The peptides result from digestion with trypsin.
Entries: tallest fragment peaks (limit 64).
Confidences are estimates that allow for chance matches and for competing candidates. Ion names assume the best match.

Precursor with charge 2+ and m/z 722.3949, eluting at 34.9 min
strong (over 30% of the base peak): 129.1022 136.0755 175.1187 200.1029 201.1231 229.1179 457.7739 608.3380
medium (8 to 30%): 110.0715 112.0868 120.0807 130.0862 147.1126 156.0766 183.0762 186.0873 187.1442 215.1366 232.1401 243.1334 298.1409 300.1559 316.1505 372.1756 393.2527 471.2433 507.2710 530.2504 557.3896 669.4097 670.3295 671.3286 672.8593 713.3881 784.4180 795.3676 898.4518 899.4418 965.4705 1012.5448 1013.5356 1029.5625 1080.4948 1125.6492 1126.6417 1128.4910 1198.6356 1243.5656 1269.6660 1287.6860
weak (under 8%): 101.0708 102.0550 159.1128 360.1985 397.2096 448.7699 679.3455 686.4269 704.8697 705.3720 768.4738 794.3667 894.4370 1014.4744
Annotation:
175.1187: y1 +R
557.3896: y4 +IIR
686.4269: y5 +E
393.2527: y6++ +V
457.7739: y7++ +E
1029.5625: y8 +D
608.3380: y10++ +SV
672.8593: y11++ +E
229.1179: b2 +VE
316.1505: b3 +S
530.2504: b5 +VD
1269.6660: b11
669.4097: y5-NH3
768.4738: y6-NH3
448.7699: y7-H2O++
1012.5448: y8-NH3
1198.6356: y10-NH3
298.1409: b3-H2O
397.2096: b4-H2O
201.1231: a2
713.3881: parent-H2O++
215.1366: EI-CO internal
243.1334: EI internal
471.2433: EVEI internal
102.0550: imm. E
112.0868: imm. R-NH3
Peptide call: VESVDEVEIIRR
How sure: 99%
PTMs: none
Calculated monoisotopic mass: 1442.7729 Da
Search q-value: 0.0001
Measured neutral mass: 1442.775 Da